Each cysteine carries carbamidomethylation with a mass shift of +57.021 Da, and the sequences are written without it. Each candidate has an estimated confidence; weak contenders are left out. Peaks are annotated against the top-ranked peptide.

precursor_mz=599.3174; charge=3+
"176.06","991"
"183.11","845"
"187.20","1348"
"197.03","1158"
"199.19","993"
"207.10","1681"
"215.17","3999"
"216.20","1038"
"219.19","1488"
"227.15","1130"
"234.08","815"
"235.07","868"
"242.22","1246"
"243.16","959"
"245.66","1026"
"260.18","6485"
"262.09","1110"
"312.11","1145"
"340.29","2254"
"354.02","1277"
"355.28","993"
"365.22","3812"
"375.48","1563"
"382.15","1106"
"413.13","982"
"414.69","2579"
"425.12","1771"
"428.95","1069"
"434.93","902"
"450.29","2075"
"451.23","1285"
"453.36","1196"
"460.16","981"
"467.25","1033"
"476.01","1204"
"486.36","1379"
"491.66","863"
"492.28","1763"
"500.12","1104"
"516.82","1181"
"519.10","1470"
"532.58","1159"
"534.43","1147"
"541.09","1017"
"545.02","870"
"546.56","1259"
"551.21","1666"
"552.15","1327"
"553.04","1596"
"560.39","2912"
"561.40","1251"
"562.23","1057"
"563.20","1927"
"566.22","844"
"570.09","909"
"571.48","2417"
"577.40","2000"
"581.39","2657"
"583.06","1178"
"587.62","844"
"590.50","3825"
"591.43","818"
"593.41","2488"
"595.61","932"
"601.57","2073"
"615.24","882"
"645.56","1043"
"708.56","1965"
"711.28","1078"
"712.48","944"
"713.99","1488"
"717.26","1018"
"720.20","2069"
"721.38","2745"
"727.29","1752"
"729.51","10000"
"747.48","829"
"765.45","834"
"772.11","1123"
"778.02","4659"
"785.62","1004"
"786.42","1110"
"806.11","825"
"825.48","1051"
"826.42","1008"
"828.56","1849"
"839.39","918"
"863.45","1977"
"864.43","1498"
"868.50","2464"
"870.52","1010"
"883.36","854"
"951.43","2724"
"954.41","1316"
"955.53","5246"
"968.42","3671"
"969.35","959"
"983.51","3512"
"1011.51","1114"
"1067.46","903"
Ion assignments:
ion	m/z
y2	262.09
y3	375.48
y6	729.51
y6^2	365.22
y7	828.56
y9^2	545.02
y10^2	601.57
y13^2	778.02
b2	242.22
b6	708.56
b7	839.39
b8	968.42
b9	1067.46
b9^2	534.43
b10^2	583.06
b14^2	825.48
b8 M+1	969.35
Peptide: LQTHDIMEVPTRLDK
Confidence in the match: very high, 99%
Chemical formula: C77H130N22O25S | Theoretical neutral mass: 1794.9298 Da | Precursor mass error: +0.3 ppm | Share of listed intensity explained: 23% | Bonds covered: 10 of 14 | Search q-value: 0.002 | Order not fixed by the main ion series: L1-Q2, T3-D5, T11-R12

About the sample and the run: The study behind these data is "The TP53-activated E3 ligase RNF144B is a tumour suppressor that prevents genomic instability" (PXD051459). Sample: Mus musculus. Sample details: material: oncogene-expressing (E1A, HRas G12V) mouse embryonic fibroblasts; genotype: control shRNA (Renilla); medium: DMEM with 10% FBS. Digestion of the proteins employed trypsin. Acquired on Orbitrap Eclipse with HCD. Expect fragment mass errors of up to 0.5 m/z.